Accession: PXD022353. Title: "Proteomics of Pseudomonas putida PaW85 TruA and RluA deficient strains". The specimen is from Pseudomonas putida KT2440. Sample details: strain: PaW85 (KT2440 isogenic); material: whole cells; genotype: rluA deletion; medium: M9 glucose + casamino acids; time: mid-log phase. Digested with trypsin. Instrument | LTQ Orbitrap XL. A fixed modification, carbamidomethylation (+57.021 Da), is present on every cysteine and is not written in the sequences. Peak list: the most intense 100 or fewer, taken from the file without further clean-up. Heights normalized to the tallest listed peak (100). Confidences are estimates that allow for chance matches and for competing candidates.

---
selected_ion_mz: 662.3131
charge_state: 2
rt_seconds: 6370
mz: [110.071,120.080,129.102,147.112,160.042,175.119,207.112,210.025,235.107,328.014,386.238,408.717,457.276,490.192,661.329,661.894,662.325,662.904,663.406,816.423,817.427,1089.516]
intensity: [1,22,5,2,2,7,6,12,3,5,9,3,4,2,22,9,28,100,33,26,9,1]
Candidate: FSDGTPFDAPAAK
Chance of being right: 0.90
Elemental formula: C60H86N14O20; Calculated mass: 1322.6143 Da; Mass error: -2.0 ppm; Matched intensity: 29%; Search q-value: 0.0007; From protein: Nickel ABC transporter periplasmic binding protein (nikA, Q88HL4); Protein's organism: Pseudomonas putida; Neutral mass: 1322.612 Da
Assignments:
- 120.08: immonium F
- 129.10: y1-18
- 147.11: y1
- 207.11: a2
- 235.11: b2
- 386.24: y4
- 408.72: y8^2+
- 457.28: y5
- 490.19: b5-18
- 816.42: y8
- 817.43: y8 isotope
- 1089.52: y11